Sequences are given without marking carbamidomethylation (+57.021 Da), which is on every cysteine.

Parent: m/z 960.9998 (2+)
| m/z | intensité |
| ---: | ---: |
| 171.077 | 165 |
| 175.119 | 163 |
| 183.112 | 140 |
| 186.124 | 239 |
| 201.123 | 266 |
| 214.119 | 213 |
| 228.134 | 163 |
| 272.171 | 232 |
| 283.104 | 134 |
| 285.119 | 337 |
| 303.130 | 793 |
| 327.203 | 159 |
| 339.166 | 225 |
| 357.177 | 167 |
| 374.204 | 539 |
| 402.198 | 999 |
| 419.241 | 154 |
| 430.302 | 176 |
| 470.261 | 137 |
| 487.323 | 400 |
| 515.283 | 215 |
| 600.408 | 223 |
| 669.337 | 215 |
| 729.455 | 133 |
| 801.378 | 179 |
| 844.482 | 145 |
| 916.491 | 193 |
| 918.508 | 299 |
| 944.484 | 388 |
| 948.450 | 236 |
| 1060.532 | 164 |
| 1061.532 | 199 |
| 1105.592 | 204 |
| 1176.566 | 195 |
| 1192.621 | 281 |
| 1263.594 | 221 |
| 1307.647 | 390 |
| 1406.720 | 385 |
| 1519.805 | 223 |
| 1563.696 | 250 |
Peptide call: STNVIVDSGGFDELGGLLK
Estimated confidence: very strong, 99%
Bonds covered: 11 of 18
Taxon: Homo sapiens
Measured neutral mass: 1919.985 Da
Stretches of unproven order: S1-N3, G9-F11, G16-K19
Peak assignments: b2-H2O at 171.077 | internal NV-CO at 186.124 | internal NV at 214.119 | internal LGG at 228.134 | b3-H2O at 285.119 | b3 at 303.130 | internal NVI at 327.203 | internal ELGG at 357.177 | a4 at 374.204 | b4 at 402.198 | y4 at 430.302 | y5 at 487.323 | b5 at 515.283 | y6 at 600.408 | y7 at 729.455 | y8 at 844.482 | y11 at 1105.592 | y12 at 1192.621 | y13 at 1307.647 | y14 at 1406.720 | y15 at 1519.805

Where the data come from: This sample is of Homo sapiens origin. The sample: clinical group: histologically normal; time: adult; material: monocytes; extract: basic reversed-phase peptide fractionation; method: basic reversed-phase fractionation, LTQ Orbitrap Elite; fraction: 25. The digestion used trypsin. Method used for fragmentation: HCD.